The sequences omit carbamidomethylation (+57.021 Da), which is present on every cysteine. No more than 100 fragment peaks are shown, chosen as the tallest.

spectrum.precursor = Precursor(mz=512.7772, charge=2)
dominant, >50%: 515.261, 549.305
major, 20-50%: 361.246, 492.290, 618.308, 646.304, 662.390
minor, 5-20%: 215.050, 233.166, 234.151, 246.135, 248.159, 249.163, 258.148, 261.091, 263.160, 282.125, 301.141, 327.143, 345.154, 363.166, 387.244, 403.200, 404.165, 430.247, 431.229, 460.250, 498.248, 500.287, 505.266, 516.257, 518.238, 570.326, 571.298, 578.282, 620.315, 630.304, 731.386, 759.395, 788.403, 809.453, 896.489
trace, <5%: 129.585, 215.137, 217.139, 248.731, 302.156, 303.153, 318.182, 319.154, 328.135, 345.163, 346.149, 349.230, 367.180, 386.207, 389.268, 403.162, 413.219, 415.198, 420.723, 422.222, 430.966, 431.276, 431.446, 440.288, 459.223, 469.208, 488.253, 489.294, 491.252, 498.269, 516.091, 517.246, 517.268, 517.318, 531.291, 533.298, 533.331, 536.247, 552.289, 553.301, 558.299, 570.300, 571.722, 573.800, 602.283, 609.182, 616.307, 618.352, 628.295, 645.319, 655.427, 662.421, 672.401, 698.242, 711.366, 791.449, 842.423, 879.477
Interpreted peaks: 215.137 IT internal, 248.159 y2, 318.182 FIG internal, 345.154 b3-H2O, 361.246 y3, 363.166 b3, 403.200 GMIT internal, 459.223 b4-NH3, 492.290 y4, 515.261 b5-H2O, 531.291 y5-H2O, 549.305 y5, 646.304 b6-H2O, 662.390 y6, 759.395 b7-H2O, 791.449 y7-H2O, 809.453 y7, 879.477 y8-NH3, 896.489 y8
Proposed sequence: QSFIGMITK
Probability correct: 99%
Alternatives: none found
Mods: none; Theoretical neutral mass: 1023.5423 Da; Precursor mass error: -2.4 ppm; Bond coverage: 7 of 8; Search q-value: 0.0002; Protein match: Pentraxin family member (LOC116049527, A0A8D0CY19)

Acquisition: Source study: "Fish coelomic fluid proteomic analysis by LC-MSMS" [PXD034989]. Digested with trypsin. Which instrument? timsTOF Pro.